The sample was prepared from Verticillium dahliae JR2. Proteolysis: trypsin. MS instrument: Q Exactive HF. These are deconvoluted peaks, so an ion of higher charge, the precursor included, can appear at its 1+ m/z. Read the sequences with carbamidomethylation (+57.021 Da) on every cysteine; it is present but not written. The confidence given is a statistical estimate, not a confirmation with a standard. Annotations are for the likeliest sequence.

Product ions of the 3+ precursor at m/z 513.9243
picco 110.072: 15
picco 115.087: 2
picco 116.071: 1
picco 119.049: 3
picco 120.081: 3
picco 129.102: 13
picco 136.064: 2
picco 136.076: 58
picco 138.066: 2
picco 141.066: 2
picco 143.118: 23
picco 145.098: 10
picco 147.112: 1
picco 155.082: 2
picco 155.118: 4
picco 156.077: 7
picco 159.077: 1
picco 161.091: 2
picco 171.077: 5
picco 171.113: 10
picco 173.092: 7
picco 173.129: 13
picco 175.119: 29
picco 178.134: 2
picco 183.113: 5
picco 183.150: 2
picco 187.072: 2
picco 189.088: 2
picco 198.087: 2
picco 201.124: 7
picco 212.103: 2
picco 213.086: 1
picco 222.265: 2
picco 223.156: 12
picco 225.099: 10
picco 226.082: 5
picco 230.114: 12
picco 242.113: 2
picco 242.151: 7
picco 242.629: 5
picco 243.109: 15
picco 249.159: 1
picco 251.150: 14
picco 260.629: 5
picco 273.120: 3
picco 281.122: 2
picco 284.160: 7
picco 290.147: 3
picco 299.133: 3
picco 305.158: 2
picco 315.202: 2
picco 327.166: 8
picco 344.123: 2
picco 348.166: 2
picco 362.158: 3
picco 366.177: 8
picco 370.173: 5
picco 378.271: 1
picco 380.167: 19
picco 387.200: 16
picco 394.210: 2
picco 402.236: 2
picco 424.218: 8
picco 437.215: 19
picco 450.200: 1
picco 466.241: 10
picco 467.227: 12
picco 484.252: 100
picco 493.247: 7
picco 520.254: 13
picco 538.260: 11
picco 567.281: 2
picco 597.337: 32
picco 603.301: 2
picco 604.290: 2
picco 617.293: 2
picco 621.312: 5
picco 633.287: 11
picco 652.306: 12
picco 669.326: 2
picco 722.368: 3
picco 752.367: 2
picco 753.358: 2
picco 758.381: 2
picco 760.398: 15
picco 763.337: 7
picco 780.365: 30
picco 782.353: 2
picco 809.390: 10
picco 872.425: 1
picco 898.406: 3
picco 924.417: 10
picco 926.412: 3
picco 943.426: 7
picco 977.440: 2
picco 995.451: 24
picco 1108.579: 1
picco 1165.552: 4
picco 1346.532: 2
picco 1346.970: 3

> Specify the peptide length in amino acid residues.
Residues: 13.

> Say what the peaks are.
175.12 [y(1)], 290.15 [y(2)], 387.20 [y(3)], 484.25 [y(4)], 242.63 [y(4) 2+], 597.34 [y(5)], 760.40 [y(6)], 251.15 [b(2)], 366.18 [b(3)], 437.22 [b(4)], 538.26 [b(5)], 652.31 [b(6)], 780.37 [b(7)], 943.43 [b(8)], 273.12 [y(2)-NH3], 370.17 [y(3)-NH3], 466.24 [y(4)-H2O], 467.23 [y(4)-NH3], 348.17 [b(3)-H2O], 520.25 [b(5)-H2O], 260.63 [b(5)-H2O 2+], 763.34 [b(7)-NH3], 617.29 [b(11)-NH3 2+], 223.16 [a(2)], 752.37 [a(7)], 145.10 [int AT-CO], 155.08 [int AT-H2O], 159.08 [int DA-CO], 173.09 [int AT], 187.07 [int DA], 213.09 [int PD], 243.11 [int NQ], 110.07 [imm H], 136.08 [imm Y]

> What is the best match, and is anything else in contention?
HIDATNQYLPPDR
Assignment confidence: 0.99

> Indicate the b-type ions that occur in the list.
b2, b3, b4, b5, b6, b7 and b8.

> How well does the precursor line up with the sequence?
We calculate m/z 513.9232, so the error is +2.2 ppm.

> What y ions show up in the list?
y1, y2, y3, y4, y5 and y6.

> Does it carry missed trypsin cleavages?
No site was missed.